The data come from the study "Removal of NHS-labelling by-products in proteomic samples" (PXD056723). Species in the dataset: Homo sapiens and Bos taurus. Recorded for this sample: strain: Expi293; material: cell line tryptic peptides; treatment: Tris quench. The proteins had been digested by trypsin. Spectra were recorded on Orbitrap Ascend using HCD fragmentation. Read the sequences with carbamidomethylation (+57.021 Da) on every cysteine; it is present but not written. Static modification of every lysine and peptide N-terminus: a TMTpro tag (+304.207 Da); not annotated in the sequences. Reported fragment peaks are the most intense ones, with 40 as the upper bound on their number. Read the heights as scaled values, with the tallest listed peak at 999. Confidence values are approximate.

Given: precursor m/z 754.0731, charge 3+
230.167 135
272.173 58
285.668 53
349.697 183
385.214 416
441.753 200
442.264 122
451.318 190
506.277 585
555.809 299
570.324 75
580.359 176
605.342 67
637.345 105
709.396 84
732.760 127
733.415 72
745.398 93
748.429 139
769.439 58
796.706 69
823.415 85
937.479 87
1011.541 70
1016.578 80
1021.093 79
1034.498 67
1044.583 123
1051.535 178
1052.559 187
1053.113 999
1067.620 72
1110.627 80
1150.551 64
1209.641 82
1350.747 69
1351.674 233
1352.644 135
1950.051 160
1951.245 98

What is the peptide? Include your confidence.
1. HQQALEVVNNNEEK 99%

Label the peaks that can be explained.
451.318 is y1 +K | 580.359 is y2 +E | 709.396 is y3 +E | 937.479 is y5 +NN | 1051.535 is y6 +N | 442.264 is b1 +H | 570.324 is b2 +Q | 285.668 is b2²⁺ | 349.697 is b3²⁺ +Q | 769.439 is b4 +A | 385.214 is b4²⁺ | 441.753 is b5²⁺ +L | 1011.541 is b6 +E | 506.277 is b6²⁺ | 1110.627 is b7 +V | 555.809 is b7²⁺ | 605.342 is b8²⁺ +V | 1034.498 is y6-NH3

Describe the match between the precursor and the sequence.
Calculated m/z: 754.0774; error: -5.7 ppm.